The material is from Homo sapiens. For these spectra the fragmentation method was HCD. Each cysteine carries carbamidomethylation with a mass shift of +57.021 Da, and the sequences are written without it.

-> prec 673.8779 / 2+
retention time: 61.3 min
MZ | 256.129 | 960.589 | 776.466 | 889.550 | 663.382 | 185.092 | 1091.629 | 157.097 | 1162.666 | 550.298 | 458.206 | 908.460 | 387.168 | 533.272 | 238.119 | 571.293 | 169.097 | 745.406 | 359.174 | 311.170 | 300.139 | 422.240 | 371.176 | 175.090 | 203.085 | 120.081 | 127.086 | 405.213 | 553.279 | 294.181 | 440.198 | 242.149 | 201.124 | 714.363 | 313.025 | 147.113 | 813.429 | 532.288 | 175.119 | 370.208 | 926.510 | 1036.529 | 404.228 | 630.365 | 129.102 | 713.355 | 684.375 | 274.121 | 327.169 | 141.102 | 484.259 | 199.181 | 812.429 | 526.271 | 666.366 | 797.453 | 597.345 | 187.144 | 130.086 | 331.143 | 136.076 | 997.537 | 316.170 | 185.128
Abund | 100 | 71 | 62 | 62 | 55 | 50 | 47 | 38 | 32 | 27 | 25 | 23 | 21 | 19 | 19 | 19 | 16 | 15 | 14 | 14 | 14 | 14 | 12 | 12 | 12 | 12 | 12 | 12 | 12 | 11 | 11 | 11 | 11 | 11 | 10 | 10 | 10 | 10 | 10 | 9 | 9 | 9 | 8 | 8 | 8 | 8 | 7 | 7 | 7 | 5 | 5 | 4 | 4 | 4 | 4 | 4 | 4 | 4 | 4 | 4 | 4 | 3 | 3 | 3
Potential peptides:
1. SPAMALLLQQFK	0.99
PTMs: none | Formula: C62H103N15O16S | Calculated mass: 1345.7428 Da | Precursor error: -1.1 ppm | Explained intensity: 84% | Species: Homo sapiens | Measured neutral mass: 1345.741 Da | Order taken from the database: none
Peak assignments: 120.081 imm F | 129.102 y1-H2O | 130.086 y1-NH3 | 141.102 internal PA-CO | 147.113 y1 | 157.097 a2 | 169.097 internal PA | 175.090 internal AM-CO | 185.092 b2 | 185.128 internal AL | 203.085 internal AM | 238.119 b3-H2O | 242.149 internal LQ | 256.129 b3 | 274.121 internal AMA | 294.181 y2 | 300.139 internal PAM | 316.170 internal MAL | 359.174 a4 | 370.208 internal LQQ | 371.176 internal PAMA | 387.168 b4 | 404.228 y3-H2O | 405.213 y3-NH3 | 422.240 y3 | 440.198 b5-H2O | 458.206 b5 | 484.259 internal PAMAL | 532.288 y4-H2O | 533.272 y4-NH3 | 550.298 y4 | 553.279 b6-H2O | 571.293 b6 | 597.345 internal PAMALL | 630.365 y11^2+ | 663.382 y5 | 666.366 b7-H2O | 684.375 b7 | 776.466 y6 | 797.453 b8 | 889.550 y7 | 960.589 y8 | 1091.629 y9 | 1162.666 y10